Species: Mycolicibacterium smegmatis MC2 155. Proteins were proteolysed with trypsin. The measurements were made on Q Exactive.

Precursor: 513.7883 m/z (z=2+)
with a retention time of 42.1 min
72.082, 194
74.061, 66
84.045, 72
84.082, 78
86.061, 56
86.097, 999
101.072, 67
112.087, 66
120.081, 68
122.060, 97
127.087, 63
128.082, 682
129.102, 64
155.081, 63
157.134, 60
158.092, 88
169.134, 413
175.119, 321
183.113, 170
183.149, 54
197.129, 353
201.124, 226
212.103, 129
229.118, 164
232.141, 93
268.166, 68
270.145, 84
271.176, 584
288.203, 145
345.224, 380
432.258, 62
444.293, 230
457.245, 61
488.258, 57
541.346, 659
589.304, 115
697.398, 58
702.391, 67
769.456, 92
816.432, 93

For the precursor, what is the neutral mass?
1025.562 Da = 2 × (m/z − 1.00728).

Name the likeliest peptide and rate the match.
LPNLTQGQR
Conf.: 99%

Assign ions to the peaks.
mz,ion
74.061,Imm-T
84.045,Imm-Q-NH3
86.097,Imm-L/I
101.072,Imm-Q
112.087,Imm-R-NH3
158.092,y1-NH3
175.119,y1
183.149,a2
457.245,y8(2+)
488.258,y4
589.304,y5
702.391,y6
816.432,y7

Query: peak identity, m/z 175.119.
You are looking at y1 at m/z 175.119, which corresponds to the last residue (R), charge 1+.

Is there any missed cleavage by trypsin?
No missed cleavages.